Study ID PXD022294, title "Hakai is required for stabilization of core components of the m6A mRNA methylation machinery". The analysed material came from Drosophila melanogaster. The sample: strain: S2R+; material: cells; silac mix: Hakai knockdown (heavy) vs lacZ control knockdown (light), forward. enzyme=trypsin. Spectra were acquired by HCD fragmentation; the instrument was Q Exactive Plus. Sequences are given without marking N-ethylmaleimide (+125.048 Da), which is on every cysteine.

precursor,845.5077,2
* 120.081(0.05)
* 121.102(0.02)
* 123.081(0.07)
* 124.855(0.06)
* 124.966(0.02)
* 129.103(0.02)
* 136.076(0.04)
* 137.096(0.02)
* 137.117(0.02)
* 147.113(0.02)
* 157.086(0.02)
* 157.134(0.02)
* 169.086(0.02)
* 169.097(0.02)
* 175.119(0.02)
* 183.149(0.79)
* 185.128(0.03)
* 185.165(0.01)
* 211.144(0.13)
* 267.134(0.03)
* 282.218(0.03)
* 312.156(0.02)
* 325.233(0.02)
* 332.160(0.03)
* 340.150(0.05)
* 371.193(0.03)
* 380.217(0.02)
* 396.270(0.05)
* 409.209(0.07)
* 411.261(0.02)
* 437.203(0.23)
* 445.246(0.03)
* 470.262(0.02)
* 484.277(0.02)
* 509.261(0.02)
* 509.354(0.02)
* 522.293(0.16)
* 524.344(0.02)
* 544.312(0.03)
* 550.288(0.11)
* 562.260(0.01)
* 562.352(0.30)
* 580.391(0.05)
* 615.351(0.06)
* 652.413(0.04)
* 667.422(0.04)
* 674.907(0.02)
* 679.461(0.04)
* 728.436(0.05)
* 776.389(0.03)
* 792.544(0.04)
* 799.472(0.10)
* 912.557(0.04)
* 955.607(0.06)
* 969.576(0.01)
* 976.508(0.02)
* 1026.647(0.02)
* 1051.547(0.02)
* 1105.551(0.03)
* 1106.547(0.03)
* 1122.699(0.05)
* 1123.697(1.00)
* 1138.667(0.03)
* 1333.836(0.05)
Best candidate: QEVPIPAYLVAIAIGK[Label:13C(6)15N(2)]
Probability correct: 0.99
Modifications: a heavy SILAC label on K16
Chemical formula: C74[13C]6H132N16[15N]2O21
Error: +3.1 ppm
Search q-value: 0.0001
Neutral mass: 1689.001 Da
Order not fixed by the main ion series: Q1-V3, P4-I5, I14-K16
Peak assignments: [(136.08, "imm Y"), (137.12, "y1-H2O"), (157.13, "int(AI-CO)"), (169.10, "int(PA)"), (183.15, "int(PI-CO)"), (185.13, "int(AI)"), (211.14, "int(PI)"), (325.23, "y3"), (332.16, "int(PAY)"), (340.15, "b3-NH3"), (396.27, "y4"), (437.20, "b4-NH3"), (445.25, "int(IPAY)"), (509.35, "y5"), (544.31, "int(PAYLV)"), (550.29, "b5-NH3"), (562.35, "y11^2+"), (580.39, "y6"), (615.35, "int(PAYLVA)"), (667.42, "y13^2+"), (679.46, "y7"), (792.54, "y8"), (955.61, "y9"), (1026.65, "y10"), (1123.70, "y11"), (1333.84, "y13")]